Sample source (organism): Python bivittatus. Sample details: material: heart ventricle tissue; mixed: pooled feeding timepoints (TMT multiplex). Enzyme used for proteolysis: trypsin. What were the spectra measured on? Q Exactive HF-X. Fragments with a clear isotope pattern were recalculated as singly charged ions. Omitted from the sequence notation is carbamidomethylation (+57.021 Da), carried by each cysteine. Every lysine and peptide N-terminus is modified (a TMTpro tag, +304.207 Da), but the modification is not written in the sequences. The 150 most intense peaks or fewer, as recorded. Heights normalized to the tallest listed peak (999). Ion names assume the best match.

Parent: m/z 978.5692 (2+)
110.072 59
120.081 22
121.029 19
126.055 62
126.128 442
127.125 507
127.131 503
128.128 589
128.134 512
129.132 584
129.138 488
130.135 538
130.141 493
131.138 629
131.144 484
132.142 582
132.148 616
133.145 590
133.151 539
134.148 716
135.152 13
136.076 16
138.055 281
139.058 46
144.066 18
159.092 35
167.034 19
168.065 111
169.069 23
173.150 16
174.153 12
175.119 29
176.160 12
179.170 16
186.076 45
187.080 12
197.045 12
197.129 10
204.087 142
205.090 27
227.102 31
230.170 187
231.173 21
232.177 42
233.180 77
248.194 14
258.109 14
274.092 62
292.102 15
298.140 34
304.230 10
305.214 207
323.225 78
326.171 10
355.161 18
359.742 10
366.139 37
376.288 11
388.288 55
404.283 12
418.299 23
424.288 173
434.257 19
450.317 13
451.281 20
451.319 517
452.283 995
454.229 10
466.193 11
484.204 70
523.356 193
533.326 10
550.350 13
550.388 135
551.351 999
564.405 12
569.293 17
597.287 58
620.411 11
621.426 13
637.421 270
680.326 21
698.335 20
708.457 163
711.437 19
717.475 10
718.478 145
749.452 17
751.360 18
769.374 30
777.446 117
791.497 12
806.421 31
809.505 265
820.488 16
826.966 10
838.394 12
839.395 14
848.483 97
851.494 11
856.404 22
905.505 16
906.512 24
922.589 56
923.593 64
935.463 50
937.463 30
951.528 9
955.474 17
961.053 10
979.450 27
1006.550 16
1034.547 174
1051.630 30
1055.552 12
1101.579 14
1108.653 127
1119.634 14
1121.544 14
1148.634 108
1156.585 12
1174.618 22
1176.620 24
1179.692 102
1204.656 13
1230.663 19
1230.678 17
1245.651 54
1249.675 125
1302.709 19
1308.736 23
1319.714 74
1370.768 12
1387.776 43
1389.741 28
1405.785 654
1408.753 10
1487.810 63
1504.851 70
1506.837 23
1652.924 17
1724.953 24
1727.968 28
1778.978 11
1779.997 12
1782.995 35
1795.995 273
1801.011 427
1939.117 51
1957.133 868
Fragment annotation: b2 551.351 | b1 452.283 | reporter ion 134.148 | y11 1405.785 | reporter ion 131.138 | reporter ion 132.148 | reporter ion 133.145 | reporter ion 128.128 | reporter ion 129.132 | reporter ion 132.142 | reporter ion 133.151 | reporter ion 130.135 | y1 451.319 | reporter ion 128.134 | reporter ion 127.125 | reporter ion 127.131 | reporter ion 130.141 | reporter ion 129.138 | reporter ion 131.144 | reporter ion 126.128 | y3 637.421 | y5 809.505 | tag ion 305.214 | a2 523.356 | b7 1034.547 | a1 424.288 | y4 708.457 | y2 550.388 | y8 1108.653 | b4 777.446 | y9 1179.692 | b5 848.483 | b10 1319.714 | PEAGE internal 484.204 | y12 1504.851 | y6 13C 923.593 | b12-H2O 1487.810 | PEAGEI internal 597.287 | y6 922.589 | y11-H2O 1387.776 | PEA internal 298.140 | PE internal 227.102 | y7 1051.630 | y10 1308.736 | immonium F 120.081 | b9-H2O 1230.663 | PEAG internal 355.161 | a4 749.452 | a5 820.488 | a7 1006.550 | b6 905.505 | EAG internal 258.109 | reporter ion 135.152 | y5-H2O 791.497 | a3 620.411 | VPE internal 326.171 | VP internal 197.129
Suggested sequence: FVPEAGEITASVK
ID confidence: 0.99
Mods: only the fixed ones
Chemical formula: C77[13C]14H148N16[15N]4O26
Precursor mass error: +0.7 ppm
Bonds covered: 12 of 12
Source protein: Protein RUFY3 isoform X1 (RUFY3, A0A9F5N0I1)
Taxon: Python bivittatus
Neutral mass: 1955.124 Da
Order not fixed by the main ion series: none